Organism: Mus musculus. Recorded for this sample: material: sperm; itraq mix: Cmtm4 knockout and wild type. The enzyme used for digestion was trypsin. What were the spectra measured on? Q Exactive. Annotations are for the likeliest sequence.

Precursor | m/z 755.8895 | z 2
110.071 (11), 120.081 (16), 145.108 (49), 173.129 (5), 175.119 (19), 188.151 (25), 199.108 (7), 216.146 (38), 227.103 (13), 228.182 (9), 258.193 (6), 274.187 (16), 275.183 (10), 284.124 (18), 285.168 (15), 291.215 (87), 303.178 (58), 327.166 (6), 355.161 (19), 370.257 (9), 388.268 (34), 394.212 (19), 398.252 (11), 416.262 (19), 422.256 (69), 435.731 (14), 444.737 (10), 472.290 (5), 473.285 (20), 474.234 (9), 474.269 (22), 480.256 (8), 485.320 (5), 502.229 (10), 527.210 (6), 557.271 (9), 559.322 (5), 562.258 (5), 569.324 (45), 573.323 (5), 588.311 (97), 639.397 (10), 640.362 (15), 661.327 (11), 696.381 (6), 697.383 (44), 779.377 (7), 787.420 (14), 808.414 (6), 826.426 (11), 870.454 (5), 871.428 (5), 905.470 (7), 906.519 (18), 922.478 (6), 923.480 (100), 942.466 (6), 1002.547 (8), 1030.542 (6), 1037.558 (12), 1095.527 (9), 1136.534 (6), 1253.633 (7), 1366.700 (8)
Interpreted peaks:
291.215  y1+ +K(itraq4)
422.256  y2+ +M
569.324  y3+ +F
640.362  y4+ +A
697.383  y5+ +G
826.426  y6+ +E
923.480  y7+ +P
1095.527  y9+ +GD
216.146  b1+ +(itraq4)-A
303.178  b2+ +S
416.262  b3+ +I
473.285  b4+ +G
588.311  b5+ +D
871.428  b8+ +PEG
942.466  b9+ +A
274.187  y1-NH3+
808.414  y6-H2O+
905.470  y7-H2O+
285.168  b2-H2O+
398.252  b3-H2O+
188.151  a1+
275.183  a2+
388.268  a3+
199.108  internal PE-CO
227.103  internal PE
284.124  internal PEG
355.161  internal PEGA
502.229  internal PEGAF
120.081  imm(F)
145.108  intact tag
ID: (itraq4)-ASIGDPEGAFMK(itraq4)
Confidence: 0.90
Alternative assignments: none
Mods: an iTRAQ 4-plex tag on the N-terminus and an iTRAQ 4-plex tag on K12; Elemental formula: C61[13C]6H107N15[15N]2O20S; Monoisotopic mass: 1509.7741 Da; Share of listed intensity explained: 74%; Backbone bonds with an ion: 11 of 11; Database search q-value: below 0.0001; From protein: Leucine rich repeat containing 37A (Lrrc37a, B1AWG4); Position in protein: 2587-2598; Species: Mus musculus; Measured neutral mass: 1509.764 Da; Residues whose order the peaks leave open: none